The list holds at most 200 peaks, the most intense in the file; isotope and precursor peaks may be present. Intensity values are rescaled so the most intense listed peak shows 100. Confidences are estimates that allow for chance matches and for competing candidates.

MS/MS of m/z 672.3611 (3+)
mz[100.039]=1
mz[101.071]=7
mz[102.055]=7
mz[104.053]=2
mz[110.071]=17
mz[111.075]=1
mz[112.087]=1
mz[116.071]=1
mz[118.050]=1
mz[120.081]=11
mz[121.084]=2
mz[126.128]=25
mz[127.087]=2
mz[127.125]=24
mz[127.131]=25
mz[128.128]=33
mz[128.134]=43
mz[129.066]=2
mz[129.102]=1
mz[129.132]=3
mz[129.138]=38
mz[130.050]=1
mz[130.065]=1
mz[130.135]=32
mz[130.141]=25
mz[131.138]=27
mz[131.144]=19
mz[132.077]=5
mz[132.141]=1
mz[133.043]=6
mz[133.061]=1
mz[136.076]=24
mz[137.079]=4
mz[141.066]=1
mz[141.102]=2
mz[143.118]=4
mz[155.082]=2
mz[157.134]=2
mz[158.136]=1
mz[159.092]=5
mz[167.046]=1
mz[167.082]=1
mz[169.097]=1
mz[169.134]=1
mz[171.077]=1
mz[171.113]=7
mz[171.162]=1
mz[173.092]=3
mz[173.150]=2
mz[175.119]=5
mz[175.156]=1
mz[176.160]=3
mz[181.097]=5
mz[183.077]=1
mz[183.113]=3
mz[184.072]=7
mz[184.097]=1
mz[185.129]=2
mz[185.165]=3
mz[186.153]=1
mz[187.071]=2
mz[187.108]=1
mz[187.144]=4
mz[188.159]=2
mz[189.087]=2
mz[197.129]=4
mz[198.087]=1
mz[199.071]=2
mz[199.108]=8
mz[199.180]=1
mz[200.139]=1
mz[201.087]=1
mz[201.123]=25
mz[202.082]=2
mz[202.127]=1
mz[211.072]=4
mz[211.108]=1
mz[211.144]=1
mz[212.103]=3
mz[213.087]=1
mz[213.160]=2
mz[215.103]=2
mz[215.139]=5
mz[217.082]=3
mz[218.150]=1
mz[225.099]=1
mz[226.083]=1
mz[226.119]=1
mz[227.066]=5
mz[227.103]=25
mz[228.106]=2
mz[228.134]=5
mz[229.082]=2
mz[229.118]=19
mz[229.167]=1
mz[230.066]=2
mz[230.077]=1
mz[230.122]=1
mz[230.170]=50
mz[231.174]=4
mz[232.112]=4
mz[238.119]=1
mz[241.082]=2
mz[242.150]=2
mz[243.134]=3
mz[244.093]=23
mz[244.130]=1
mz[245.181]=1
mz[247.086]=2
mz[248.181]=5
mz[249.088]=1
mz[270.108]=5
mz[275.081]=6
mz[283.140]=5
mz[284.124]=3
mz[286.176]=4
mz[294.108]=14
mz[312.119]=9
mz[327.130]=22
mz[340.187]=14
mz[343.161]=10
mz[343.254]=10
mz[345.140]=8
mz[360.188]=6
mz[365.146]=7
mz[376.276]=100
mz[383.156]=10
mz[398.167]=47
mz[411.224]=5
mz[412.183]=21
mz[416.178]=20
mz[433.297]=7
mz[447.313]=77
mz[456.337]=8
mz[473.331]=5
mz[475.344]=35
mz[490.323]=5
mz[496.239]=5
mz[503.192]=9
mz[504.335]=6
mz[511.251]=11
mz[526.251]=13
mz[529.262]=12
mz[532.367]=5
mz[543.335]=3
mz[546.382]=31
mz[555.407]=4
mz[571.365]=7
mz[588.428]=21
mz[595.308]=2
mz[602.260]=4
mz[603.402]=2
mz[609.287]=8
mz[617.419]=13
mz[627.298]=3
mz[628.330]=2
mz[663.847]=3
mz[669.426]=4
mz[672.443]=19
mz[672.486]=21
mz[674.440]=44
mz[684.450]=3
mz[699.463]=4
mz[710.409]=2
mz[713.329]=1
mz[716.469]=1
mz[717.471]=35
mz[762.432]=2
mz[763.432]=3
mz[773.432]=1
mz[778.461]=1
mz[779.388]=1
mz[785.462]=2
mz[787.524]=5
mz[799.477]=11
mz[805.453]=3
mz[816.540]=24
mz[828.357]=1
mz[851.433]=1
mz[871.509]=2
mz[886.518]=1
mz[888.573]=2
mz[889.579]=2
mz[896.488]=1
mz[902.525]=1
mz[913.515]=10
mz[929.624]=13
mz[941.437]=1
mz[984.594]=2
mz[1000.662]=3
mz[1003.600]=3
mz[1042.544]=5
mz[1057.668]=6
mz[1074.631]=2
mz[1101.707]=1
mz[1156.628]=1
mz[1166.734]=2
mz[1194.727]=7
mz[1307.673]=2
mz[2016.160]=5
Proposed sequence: DLNC[+57.0215]VPEIADTLGAVAK[+229.1629]
Posterior probability: 99%
Mods: carbamidomethylation on C4 and a TMT 6/10/11-plex tag on K17; Molecular formula: C84[13C]4H148N21[15N]O29S; Calculated monoisotopic mass: 2014.0608 Da; Precursor mass error: +0.3 ppm; Intensity explained: 47%; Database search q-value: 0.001; Species: Homo sapiens; Order not shown by the fragments: D1-L2, P6-E7
Peak assignments:
imm(E) 102.055
tag reporter 126.128
tag reporter 127.125
tag reporter 127.131
tag reporter 128.128
tag reporter 128.134
tag reporter 129.132
tag reporter 129.138
tag reporter 130.135
tag reporter 130.141
tag reporter 131.138
tag reporter 131.144
tag reporter isotope 132.141
imm(C(cam)) 133.043
a2 201.123
a2 isotope 202.127
b2-H2O 211.108
int(GAV) 228.134
b2 229.118
tag ion 230.170
tag ion isotope 231.174
int(LGA) 242.150
int(PEI) 340.187
b3 343.161
y1 376.276
int(PEIA) 411.224
y2 447.313
b4 503.192
int(PEIAD) 526.251
y3 546.382
b5 602.260
y4 617.419
int(PEIADT) 627.298
y5 674.440
y6 787.524
b7 828.357
y7 888.573
b8 941.437
y8 1003.600
y9 1074.631

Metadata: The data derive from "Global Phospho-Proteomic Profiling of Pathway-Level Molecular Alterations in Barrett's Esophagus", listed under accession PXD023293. The sample was sourced from Homo sapiens. The sample: material: esophageal biopsy; multiplexed: Barrett's esophagus, paired adjacent normal and non-Barrett's control biopsies. For digestion, trypsin was used. MS instrument: Q Exactive HF-X. The peak lists were processed by MaxQuant, which moves fragments of known charge to their 1+ m/z.